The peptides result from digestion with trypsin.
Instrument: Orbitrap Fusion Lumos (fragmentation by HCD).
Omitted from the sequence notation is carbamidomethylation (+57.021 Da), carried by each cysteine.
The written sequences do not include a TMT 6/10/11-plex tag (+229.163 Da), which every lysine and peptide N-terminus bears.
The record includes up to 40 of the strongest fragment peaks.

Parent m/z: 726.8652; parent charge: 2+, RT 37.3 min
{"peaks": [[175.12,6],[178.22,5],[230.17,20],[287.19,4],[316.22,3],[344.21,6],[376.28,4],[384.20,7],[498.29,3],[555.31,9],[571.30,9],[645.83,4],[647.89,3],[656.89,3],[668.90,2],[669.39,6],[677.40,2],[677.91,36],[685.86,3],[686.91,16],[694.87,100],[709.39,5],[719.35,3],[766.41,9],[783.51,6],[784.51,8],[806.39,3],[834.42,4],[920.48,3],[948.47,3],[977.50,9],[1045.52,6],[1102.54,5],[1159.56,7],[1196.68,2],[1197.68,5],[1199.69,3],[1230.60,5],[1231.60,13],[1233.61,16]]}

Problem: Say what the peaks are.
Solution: 694.87 parent-CH4SO 2+, 230.17 cleaved tag, 766.41 b8, 555.31 b5, 977.50 b11, 175.12 y1, 344.21 b2, 1045.52 y13-CH4SO, 709.39 b7, 1102.54 y14-CH4SO, 834.42 y10-CH4SO, 287.19 b1, 920.48 b10, 316.22 a2, 948.47 y12-CH4SO, 498.29 b4

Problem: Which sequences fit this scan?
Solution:
1. GGPGGPGGPGGPM(ox)GR (99%)